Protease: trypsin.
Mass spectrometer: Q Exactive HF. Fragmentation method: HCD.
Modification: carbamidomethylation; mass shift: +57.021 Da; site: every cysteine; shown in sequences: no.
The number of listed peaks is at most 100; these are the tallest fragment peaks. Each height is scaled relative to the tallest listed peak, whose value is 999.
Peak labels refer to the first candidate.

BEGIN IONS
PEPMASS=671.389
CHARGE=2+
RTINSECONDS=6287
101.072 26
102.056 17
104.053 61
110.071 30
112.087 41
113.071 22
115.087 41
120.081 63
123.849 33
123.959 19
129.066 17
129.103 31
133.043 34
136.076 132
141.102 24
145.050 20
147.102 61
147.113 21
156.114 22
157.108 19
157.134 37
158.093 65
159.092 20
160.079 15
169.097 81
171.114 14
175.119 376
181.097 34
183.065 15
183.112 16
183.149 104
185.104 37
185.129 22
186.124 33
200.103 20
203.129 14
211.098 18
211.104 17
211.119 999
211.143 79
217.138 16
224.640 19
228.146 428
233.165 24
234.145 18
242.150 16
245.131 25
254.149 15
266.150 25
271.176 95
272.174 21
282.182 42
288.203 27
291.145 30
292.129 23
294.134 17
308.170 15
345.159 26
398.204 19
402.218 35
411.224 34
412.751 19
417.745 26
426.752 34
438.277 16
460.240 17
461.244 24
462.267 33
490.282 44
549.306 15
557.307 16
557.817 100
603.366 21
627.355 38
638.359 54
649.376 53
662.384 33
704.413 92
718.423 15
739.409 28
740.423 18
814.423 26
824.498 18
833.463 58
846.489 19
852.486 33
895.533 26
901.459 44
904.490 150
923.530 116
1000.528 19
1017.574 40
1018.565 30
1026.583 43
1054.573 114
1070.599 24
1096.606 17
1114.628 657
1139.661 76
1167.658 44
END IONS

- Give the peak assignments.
  immonium E 102.056, immonium M 104.053, immonium R-NH3 112.087, y1-H2O 157.108, int(LA-CO) 157.134, y1-NH3 158.093, y1 175.119, int(PL-CO) 183.149, int(LA) 185.129, b2-NH3 211.119, int(PL) 211.143, int(ML-CO) 217.138, b2 228.146, int(ML) 245.131, y2-NH3 271.176, int(PLA) 282.182, y2 288.203, b3-NH3 308.170, y3-NH3 402.218, int(PLAE) 411.224, b8-H2O^2 417.745, b8^2 426.752, b4 438.277, b9^2 462.267, y4 490.282, y10-NH3^2 549.306, y10^2 557.817, y5 603.366, y11-NH3^2 627.355, b6 638.359, precursor-H2O^2 662.384, y6 704.413, b7 739.409, a8 824.498, y7 833.463, b8 852.486, a9 895.533, y8 904.490, b9 923.530, y9 1017.574, a10 1026.583, b10 1054.573, y10-H2O 1096.606, y10 1114.628, a11 1139.661, b11 1167.658

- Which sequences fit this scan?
  ARPLAETLAMLR
Conf.: firm

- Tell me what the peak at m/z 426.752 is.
  The peak at m/z 426.752 belongs to b8^2, i.e. the first 8 residues (ARPLAETL), charge 2+.